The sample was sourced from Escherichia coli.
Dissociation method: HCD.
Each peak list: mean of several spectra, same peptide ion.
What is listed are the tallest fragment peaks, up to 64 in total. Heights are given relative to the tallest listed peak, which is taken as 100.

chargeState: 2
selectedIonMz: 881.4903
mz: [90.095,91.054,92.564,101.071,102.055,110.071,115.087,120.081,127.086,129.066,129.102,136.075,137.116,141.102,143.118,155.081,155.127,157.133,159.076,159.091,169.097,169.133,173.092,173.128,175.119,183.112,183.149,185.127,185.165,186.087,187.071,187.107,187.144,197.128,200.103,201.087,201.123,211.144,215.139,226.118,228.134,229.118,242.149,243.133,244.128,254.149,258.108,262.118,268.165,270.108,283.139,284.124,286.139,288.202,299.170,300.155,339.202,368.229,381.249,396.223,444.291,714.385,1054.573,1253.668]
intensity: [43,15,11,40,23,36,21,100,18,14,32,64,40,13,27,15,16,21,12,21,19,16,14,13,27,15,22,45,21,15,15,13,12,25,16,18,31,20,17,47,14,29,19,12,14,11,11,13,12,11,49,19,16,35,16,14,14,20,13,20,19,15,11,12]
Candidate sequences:
#1 PQGIIQAIEVTAEGIGR[+10.0083]	strong, 90%
Modified residues: a heavy SILAC label on R17
Backbone bonds with an ion: 7 of 16
Source protein: Alkyl hydroperoxide reductase C (ahpC, P0AE08)
Organism: Escherichia coli
Peaks accounted for:
101.071 → imm(Q)
102.055 → imm(E)
185.127 → y1
226.118 → b2
242.149 → y2
283.139 → b3
368.229 → a4
396.223 → b4
1054.573 → y10
1253.668 → y12